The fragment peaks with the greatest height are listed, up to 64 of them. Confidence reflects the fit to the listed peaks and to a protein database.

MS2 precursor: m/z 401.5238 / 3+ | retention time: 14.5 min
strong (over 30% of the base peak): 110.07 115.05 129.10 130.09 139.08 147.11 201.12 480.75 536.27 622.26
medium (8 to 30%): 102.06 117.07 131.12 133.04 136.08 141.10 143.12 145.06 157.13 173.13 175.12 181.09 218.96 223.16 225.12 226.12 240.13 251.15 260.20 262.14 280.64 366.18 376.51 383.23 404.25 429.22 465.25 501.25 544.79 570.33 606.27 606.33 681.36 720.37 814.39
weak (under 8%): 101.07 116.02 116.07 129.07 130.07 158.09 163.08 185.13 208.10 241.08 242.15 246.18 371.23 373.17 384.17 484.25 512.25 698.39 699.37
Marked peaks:
y1	147.11
y2	246.18
y4	404.25
y5	606.33
y6	720.37
y7++	429.22
y9++	501.25
b2	115.05
y1-H2O	129.10
y1-NH3	130.09
immonium H	110.07
Sequences that fit:
- GGSGSHNW[Oxidation]GTVK 90%
Mods: oxidation on W8; Error: +1.6 ppm; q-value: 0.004; Order not shown by the fragments: G4-S5, G9-T10

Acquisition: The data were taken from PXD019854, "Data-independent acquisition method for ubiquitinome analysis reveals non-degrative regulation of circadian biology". Sample source (organism): Homo sapiens. Recorded for this sample: strain: U2OS; material: cells; treatment: MG132 (proteasome inhibitor); dose: 10 µM; time: 4 h; medium: DMEM with 10% fetal bovine serum; extract: diGly (K-ε-GG) antibody enrichment; fraction: pool P2. Enzyme used for proteolysis: trypsin. Instrument and fragmentation method: Q Exactive, HCD.